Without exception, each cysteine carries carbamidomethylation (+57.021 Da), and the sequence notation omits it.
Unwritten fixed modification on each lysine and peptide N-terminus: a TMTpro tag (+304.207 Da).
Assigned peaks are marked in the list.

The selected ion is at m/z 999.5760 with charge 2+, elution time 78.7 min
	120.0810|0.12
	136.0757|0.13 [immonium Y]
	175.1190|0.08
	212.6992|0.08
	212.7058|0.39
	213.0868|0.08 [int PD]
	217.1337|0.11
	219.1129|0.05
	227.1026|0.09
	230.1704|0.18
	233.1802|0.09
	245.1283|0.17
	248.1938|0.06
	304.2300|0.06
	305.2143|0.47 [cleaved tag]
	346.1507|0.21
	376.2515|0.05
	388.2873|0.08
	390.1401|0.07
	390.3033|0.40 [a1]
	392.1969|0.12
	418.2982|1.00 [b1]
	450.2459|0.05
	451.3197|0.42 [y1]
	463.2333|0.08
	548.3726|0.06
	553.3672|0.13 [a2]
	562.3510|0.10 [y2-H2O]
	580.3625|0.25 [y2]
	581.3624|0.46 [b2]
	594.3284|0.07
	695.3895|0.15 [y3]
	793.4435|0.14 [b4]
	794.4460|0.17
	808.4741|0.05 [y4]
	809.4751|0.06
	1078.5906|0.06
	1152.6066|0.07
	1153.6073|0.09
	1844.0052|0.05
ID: LYPDVGQLIDEK (firm, 99%)
Elemental formula: C79[13C]14H150N16[15N]4O27
Explained intensity: 58%
Bond coverage: 7 of 11
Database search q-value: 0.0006
Source protein: Sestrin 1 (Sesn1, A0A8I6AEX8)

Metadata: The biological source of the sample is Rattus norvegicus. Brain proteomes of two parental rat strains and 29 HXB/BXH recombinant inbred strains were profiled by TMT-based proteomics to map genetic regulation of protein expression. Runs are fractions of pooled TMT-labelled samples, so individual strains are mixed within each run. Sample details: material: whole brain. Cleavage enzyme: trypsin. Spectra were recorded on Orbitrap Fusion using HCD fragmentation.